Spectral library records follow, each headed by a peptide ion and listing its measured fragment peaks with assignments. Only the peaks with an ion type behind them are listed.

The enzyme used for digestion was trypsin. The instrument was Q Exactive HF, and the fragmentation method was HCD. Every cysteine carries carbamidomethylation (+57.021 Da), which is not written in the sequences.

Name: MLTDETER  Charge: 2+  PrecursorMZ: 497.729
• 104.053 / 22.0 "immonium M"
• 175.119 / 14.5 "y1"
• 187.144 / 4.6 "int(LT-CO)"
• 215.139 / 3.0 "int(LT)"
• 217.137 / 90.4 "a2"
• 245.132 / 19.9 "b2"
• 346.178 / 2.8 "b3"
• 405.208 / 4.1 "y3"
• 488.728 / 3.5 "precursor-H2O 2+"
• 534.253 / 15.6 "y4"
• 649.275 / 22.6 "y5"
• 732.322 / 2.7 "y6-H2O"
• 750.326 / 100.0 "y6"
• 845.396 / 4.9 "y7-H2O"
• 863.413 / 24.8 "y7"
Match probability: 0.99

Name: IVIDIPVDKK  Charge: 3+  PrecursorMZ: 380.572
• 129.102 / 15.6 "y1-H2O"
• 147.112 / 7.4 "y1"
• 169.133 / 3.5 "int(PV-CO)"
• 185.165 / 100.0 "a2"
• 197.129 / 2.3 "int(PV)"
• 201.124 / 20.5 "int(ID-CO)"
• 213.160 / 41.6 "b2"
• 229.119 / 30.3 "int(ID)"
• 244.128 / 8.1 "int(DK)"
• 257.195 / 1.6 "y2-H2O"
• 275.208 / 27.1 "y2"
• 293.681 / 17.5 "y5 2+"
• 312.156 / 20.2 "int(PVD)"
• 328.187 / 19.5 "int(VID)"
• 342.202 / 3.5 "int(IDI)"
• 343.200 / 2.4 "int(VDK)"
• 350.224 / 3.3 "y6 2+"
• 390.235 / 17.7 "y3"
• 440.249 / 16.3 "int(PVDK)"
• 441.268 / 15.3 "b4"
• 464.278 / 6.7 "y8 2+"
• 489.300 / 13.5 "y4"
• 568.343 / 3.1 "y5-H2O"
• 586.355 / 92.3 "y5"
• 699.444 / 14.4 "y6"
• 814.467 / 30.1 "y7"
• 927.550 / 2.1 "y8"
Match probability: 0.99